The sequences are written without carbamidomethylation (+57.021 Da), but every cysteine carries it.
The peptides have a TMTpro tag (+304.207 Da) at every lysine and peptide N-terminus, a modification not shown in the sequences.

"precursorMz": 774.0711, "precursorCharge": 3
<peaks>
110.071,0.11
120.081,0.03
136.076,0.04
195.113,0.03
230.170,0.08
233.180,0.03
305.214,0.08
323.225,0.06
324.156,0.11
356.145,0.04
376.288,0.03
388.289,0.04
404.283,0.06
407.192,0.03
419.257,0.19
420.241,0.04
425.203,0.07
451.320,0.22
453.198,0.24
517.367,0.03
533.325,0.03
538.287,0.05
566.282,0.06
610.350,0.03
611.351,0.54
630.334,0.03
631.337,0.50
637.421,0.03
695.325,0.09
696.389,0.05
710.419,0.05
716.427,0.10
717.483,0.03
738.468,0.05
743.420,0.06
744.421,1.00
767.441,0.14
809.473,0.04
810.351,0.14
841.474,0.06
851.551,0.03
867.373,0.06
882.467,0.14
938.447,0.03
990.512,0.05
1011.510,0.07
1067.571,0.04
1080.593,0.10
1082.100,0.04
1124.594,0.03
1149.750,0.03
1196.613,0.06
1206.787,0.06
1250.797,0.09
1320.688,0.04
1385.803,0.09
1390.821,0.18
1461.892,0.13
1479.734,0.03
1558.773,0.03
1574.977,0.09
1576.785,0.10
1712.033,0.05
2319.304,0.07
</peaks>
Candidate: NPDLPPEELEDGVCK - 0.99
Error: +0.0 ppm
Explained intensity: 63%
Backbone bonds with an ion: 12 of 14
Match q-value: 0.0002
Neutral mass: 2319.191 Da
Ion assignments:
mz,ion
195.11,int. PP
305.21,cleaved tag
324.16,int. PPE
356.15,int. PEE
419.26,b1
451.32,y1
453.20,int. PPEE
566.28,int. PPEEL
611.35,y2
631.34,b3
695.33,int. PPEELE
710.42,y3
716.43,a4
744.42,b4
767.44,y4
841.47,b5
882.47,y5
1011.51,y6
1067.57,b7
1124.59,y7
1196.61,b8
1479.73,y10
1558.77,y11-H2O
1576.79,y11

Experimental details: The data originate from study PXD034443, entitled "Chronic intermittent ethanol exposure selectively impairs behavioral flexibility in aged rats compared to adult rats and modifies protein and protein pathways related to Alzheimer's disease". Sample organism: Rattus norvegicus. Conditions of this sample: material: hippocampus; time: young adult (8 weeks old at start); tmt mix: ethanol gavage and water gavage rats; fraction: 9. Peptides were produced with trypsin as the protease. Acquisition instrument: Q Exactive HF.